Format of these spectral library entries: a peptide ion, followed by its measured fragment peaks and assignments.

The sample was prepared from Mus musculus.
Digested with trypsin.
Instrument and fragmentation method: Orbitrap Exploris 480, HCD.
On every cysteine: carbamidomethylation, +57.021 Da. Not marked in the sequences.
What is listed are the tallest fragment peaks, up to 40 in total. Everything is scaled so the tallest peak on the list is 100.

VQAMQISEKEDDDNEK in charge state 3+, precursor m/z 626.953
117.102 42
120.081 15
129.102 39 y1-H2O
130.086 14 y1-NH3
147.113 32 y1
204.135 23
211.108 21 b2-NH3
228.134 43 b2
232.112 17 int. MQ-CO
234.145 39
260.107 14 int. MQ
315.167 12
331.143 28 int. QAM
333.178 26
345.177 11 int. SEK
582.307 13
587.927 19
604.746 14 y10++
617.818 31
661.289 11 y11++
672.335 14
716.808 16 y12-NH3++
725.320 13 y12++
790.839 20 y13++
791.341 22 y13++ M+1
819.410 17
820.402 21
826.359 100 y14++
864.320 15 y7
881.880 38 y15-NH3++
890.419 29
890.886 12
891.433 35
992.418 14 y8
993.400 20
1018.497 12
1019.501 38
1106.536 15
1208.495 39 y10
1321.585 13 y11
ID confidence: 99%

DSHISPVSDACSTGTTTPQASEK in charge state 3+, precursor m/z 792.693
133.043 47 C(cam) immonium
147.113 8 y1
203.067 7 b2
226.119 8 int. PQ
330.171 8 y6++
340.126 31 b3
354.688 7
363.187 16 y3
434.225 14 y4
453.210 28 b4
460.709 10 b9-H2O++
469.714 22 b9++
505.235 28 b10++
539.743 9
540.242 44 b5
585.248 9 b11++
586.283 9
659.336 100 y6
670.284 10 b13-H2O++
736.365 39 b7
760.386 43 y7
774.399 10
783.410 10
783.612 12
805.385 7 b8-H2O
823.390 13 b8
861.431 49 y8
917.911 8
938.423 40 b9
962.477 35 y9
1001.487 23 y10-H2O
1009.461 58 b10
1019.501 63 y10
1102.535 13 y11-H2O
1120.552 24 y11
1169.490 22 b11
1171.536 11
1189.574 14 y12-H2O
1207.580 25 y12
1238.510 8 b12-H2O
ID confidence: 99%

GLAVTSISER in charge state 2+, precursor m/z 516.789
110.071 4
120.081 7
127.087 4
129.103 4
136.076 4
143.118 60 a2
170.093 6
171.113 49 b2
175.119 18 y1
197.129 12
201.124 4 int. VT
215.139 24
218.096 4
229.155 5
242.150 50 b3
243.130 9
313.224 8
341.223 4
347.168 7
368.157 5
379.195 4
391.194 9 y3
478.207 9
494.737 4
499.197 8
504.279 10 y4
507.788 6 prec-H2O++
579.256 20
591.310 31 y5
627.354 5
674.348 4 y6-H2O
680.304 33
692.358 100 y6
708.312 5
757.384 5
785.311 4
786.310 9
791.426 36 y7
793.388 25
862.463 41 y8
ID confidence: 99%